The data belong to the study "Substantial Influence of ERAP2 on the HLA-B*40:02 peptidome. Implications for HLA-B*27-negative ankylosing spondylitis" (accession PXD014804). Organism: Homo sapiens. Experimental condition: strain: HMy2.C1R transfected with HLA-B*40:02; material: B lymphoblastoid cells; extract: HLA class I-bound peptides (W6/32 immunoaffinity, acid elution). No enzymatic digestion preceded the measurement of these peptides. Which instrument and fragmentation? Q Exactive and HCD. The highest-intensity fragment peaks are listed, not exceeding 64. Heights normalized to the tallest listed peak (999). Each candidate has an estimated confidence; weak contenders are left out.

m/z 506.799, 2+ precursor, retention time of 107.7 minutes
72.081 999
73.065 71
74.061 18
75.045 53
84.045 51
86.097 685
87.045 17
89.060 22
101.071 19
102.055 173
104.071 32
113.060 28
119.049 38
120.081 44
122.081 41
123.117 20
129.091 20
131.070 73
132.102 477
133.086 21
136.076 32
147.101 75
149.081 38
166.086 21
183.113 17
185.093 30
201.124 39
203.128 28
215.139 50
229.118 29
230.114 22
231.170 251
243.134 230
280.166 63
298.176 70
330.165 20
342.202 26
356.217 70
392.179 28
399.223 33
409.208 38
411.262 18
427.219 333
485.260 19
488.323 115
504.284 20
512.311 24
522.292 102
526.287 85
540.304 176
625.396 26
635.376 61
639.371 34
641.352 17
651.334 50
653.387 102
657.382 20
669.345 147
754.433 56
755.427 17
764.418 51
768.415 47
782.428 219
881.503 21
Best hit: IELPSLEVL, 99%
PTMs: none
Elemental formula: C47H81N9O15
Explained intensity: 79%
Bonds covered: 6 of 8
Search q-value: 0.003
Species: Homo sapiens
Precursor neutral mass: 1011.583 Da
Fragment matches:
m/z 72.081: Imm-V
m/z 84.045: Imm-E-H2O
m/z 86.097: Imm-L/I
m/z 102.055: Imm-E
m/z 132.102: y_1
m/z 183.113: int SL-H2O
m/z 185.093: int PS
m/z 201.124: int SL
m/z 215.139: a_2
m/z 229.118: int EV
m/z 231.170: y_2
m/z 243.134: b_2
m/z 280.166: int LPS-H2O
m/z 298.176: int LPS
m/z 330.165: int SLE
m/z 342.202: y_3-H2O
m/z 356.217: b_3
m/z 411.262: int LPSL
m/z 427.219: int ELPS
m/z 512.311: a_5
m/z 522.292: b_5-H2O
m/z 526.287: int PSLEV
m/z 540.304: b_5
m/z 625.396: a_6
m/z 635.376: b_6-H2O
m/z 639.371: y_6-H2O
m/z 653.387: b_6
m/z 657.382: y_6
m/z 754.433: a_7
m/z 764.418: b_7-H2O
m/z 782.428: b_7
m/z 881.503: b_8